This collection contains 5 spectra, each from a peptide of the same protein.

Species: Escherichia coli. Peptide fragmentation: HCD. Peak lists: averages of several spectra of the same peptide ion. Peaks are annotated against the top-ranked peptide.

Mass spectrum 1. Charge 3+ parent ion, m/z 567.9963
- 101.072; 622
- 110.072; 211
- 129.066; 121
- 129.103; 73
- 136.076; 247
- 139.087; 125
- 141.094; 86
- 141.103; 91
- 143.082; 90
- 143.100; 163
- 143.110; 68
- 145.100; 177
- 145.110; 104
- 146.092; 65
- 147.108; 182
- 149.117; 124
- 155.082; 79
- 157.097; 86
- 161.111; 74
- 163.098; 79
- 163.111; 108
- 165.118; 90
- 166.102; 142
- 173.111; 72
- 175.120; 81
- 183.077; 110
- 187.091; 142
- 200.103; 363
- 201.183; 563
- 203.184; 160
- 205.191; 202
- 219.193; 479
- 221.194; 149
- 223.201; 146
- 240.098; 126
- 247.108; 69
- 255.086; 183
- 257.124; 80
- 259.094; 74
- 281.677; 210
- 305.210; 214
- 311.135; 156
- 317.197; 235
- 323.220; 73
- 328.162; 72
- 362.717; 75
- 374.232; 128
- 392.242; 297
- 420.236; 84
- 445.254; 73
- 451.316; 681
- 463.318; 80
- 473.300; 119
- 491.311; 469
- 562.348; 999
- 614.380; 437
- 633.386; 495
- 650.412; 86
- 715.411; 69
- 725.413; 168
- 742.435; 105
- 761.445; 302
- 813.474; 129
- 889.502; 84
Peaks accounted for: {"y1 +K(itraq8)": 451.316, "y2 +Y": 614.380, "y3 +Q": 742.435, "y4 +A": 813.474, "b1 +(itraq8)-S": 392.242, "b2 +V": 491.311, "b3 +A": 562.348, "b4 +A": 633.386, "b5 +Q": 761.445, "b6 +Q": 889.502, "y3-NH3": 725.413, "b2-H2O": 473.300, "a2": 463.318, "int. AQQ": 328.162, "Imm-Q": 101.072, "Imm-Y": 136.076, "whole tag": 305.210}
Peptide call: (itraq8)-SVAAQQAQYK(itraq8) (confidence 0.99)

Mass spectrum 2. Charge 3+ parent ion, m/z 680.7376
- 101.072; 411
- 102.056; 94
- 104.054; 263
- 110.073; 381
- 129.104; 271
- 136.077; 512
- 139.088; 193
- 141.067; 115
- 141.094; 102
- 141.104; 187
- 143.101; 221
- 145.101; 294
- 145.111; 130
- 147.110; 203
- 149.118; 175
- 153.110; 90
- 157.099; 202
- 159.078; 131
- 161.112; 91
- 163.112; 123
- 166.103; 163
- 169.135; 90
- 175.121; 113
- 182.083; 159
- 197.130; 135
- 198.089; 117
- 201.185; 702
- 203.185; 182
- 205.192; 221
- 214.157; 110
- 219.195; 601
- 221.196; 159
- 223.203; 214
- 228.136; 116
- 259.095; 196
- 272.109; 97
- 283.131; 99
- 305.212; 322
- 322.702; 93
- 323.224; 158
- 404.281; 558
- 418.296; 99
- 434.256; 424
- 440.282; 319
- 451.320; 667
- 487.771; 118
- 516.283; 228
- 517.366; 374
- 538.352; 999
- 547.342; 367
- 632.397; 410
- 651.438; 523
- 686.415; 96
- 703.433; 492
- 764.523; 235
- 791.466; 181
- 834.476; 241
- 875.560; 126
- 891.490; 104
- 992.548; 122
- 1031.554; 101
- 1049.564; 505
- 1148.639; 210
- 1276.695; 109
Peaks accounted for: {"y1 +K(itraq8)": 451.320, "y2 +S": 538.352, "y3 +L": 651.438, "y4 +L": 764.523, "b1 +(itraq8)-V": 404.281, "b2 +L": 517.366, "b3 +N(deam)": 632.397, "b4 +A": 703.433, "b5 +M": 834.476, "b6 +G": 891.490, "b7 +T": 992.548, "b8 +G": 1049.564, "b9 +V": 1148.639, "b10 +Q": 1276.695, "y5-NH3": 875.560, "b4-NH3": 686.415, "b8-H2O": 1031.554, "Imm-Q": 101.072, "Imm-M": 104.054, "whole tag": 305.212}
Peptide call: (itraq8)-VLN(deam)AMGTGVQLLSK(itraq8) (confidence 0.99)

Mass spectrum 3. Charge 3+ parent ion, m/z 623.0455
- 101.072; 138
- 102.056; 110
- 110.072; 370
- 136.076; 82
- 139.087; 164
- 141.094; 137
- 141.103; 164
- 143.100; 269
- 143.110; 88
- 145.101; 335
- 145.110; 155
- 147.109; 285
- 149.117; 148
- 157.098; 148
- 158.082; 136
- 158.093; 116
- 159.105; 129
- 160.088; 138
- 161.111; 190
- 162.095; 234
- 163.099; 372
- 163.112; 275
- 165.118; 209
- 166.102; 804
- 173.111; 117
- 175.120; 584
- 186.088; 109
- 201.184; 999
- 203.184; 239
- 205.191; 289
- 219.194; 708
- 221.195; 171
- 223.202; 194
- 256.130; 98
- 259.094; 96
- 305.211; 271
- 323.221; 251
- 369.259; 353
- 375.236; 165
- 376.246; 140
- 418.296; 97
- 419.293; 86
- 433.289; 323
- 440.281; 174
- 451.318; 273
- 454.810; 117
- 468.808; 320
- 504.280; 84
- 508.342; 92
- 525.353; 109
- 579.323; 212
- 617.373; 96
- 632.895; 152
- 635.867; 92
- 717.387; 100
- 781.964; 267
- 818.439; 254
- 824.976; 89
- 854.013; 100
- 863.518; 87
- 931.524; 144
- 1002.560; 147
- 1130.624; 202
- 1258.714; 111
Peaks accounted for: {"y1 +R": 175.120, "y3 +SI": 375.236, "y4 +E": 504.280, "y6 +NV": 717.387, "y7 +T": 818.439, "y8 +I": 931.524, "y9 +A": 1002.560, "y10 +Q": 1130.624, "b1²⁺ +(itraq8)-K(itraq8)": 369.259, "b2²⁺ +Q": 433.289, "b3²⁺ +A": 468.808, "b4²⁺ +I": 525.353, "b6²⁺ +TN": 632.895, "y1-NH3": 158.093, "b9-NH3²⁺": 781.964, "precursor-NH3³⁺": 617.373, "Imm-Q": 101.072, "Imm-E": 102.056, "whole tag": 305.211}
Peptide call: (itraq8)-K(itraq8)QAITNVESIR (confidence 0.99)

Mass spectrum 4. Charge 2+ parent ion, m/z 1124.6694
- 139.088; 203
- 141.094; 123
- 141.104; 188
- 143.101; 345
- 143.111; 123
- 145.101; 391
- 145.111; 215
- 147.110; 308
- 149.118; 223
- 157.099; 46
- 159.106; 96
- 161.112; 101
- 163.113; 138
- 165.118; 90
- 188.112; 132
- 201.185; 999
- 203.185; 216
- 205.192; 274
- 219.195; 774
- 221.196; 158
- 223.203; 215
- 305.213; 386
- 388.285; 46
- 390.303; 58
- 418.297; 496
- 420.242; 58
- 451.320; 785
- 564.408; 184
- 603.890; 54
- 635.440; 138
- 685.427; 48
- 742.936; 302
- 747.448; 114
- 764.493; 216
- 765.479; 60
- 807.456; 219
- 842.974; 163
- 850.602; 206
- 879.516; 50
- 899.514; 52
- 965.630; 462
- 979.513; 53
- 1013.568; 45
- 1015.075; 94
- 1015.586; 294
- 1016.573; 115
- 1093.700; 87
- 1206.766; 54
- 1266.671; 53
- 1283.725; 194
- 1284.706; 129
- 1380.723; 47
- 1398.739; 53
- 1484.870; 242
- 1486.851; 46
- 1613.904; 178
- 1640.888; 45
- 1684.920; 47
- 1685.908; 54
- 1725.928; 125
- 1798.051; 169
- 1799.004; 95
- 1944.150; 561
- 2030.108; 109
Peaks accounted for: {"y1 +K(itraq8)": 451.320, "y2 +L": 564.408, "y3 +A": 635.440, "y4 +E": 764.493, "y5 +D": 879.516, "y9": 1283.725, "y10 +D": 1398.739, "b1 +(itraq8)-L": 418.297, "b2 +K(itraq8)": 850.602, "b3 +D": 965.630, "b5 +GA": 1093.700, "b6 +L": 1206.766, "b6²⁺": 603.890, "b7²⁺ +Y": 685.427, "b8 +D": 1484.870, "b8²⁺": 742.936, "b9 +E": 1613.904, "b9²⁺": 807.456, "b10 +A": 1684.920, "b10²⁺": 842.974, "b11 +L": 1798.051, "b11²⁺": 899.514, "y4-NH3": 747.448, "y9-NH3": 1266.671, "y10-H2O": 1380.723, "a1": 390.303, "whole tag": 305.213, "b10 13C": 1685.908}
Peptide call: (itraq8)-LK(itraq8)DGALYDEALK(itraq8) (confidence 0.99)

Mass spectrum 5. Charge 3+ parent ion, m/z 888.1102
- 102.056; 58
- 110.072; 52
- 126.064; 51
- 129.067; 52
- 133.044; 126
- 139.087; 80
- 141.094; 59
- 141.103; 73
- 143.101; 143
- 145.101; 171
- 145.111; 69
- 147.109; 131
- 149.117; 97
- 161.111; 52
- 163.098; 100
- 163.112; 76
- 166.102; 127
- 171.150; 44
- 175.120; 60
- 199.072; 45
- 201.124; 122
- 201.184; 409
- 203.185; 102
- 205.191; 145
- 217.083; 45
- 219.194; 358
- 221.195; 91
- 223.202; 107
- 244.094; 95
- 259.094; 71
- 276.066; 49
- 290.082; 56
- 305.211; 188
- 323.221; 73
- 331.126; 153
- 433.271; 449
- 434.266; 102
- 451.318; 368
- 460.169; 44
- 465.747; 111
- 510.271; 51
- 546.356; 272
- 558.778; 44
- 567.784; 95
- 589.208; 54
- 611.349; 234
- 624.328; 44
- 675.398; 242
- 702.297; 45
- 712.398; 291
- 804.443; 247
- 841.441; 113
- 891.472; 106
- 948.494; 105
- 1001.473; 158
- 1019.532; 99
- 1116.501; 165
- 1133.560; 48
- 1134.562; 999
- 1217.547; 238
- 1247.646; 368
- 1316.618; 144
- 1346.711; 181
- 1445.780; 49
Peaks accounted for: {"y1 +K(itraq8)": 451.318, "y2 +C(cam)": 611.349, "y3 +T": 712.398, "y4 +E": 841.441, "y5 +C(cam)": 1001.473, "y6 +D": 1116.501, "y7 +T": 1217.547, "y8 +V": 1316.618, "b1 +(itraq8)-Q": 433.271, "b2 +I": 546.356, "b3 +E": 675.398, "b4 +E": 804.443, "b5 +S": 891.472, "b6 +G": 948.494, "b7 +A": 1019.532, "b8 +D": 1134.562, "b9 +L": 1247.646, "b10 +V": 1346.711, "b11 +V": 1445.780, "int. GA": 129.067, "int. ES-H2O": 199.072, "int. VT": 201.124, "int. ES": 217.083, "int. GAD": 244.094, "int. EE": 259.094, "int. DC(cam)": 276.066, "int. C(cam)E": 290.082, "int. SGAD": 331.126, "Imm-E": 102.056, "Imm-C(cam)": 133.044, "whole tag": 305.211}
Peptide call: (itraq8)-QIEESGADLVVTDC(cam)ETC(cam)K(itraq8) (confidence 0.99)

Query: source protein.
Anaerobic glycerol-3-phosphate dehydrogenase subunit C (glpC, P0A996).

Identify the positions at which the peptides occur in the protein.
LKDGALYDEALK (43-54), SVAAQQAQYK (151-160), VLNAMGTGVQLLSK (185-198), KQAITNVESIR (217-227), QIEESGADLVVTDCETCK (356-373).

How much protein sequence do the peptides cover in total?
16% (65 of 396 residues).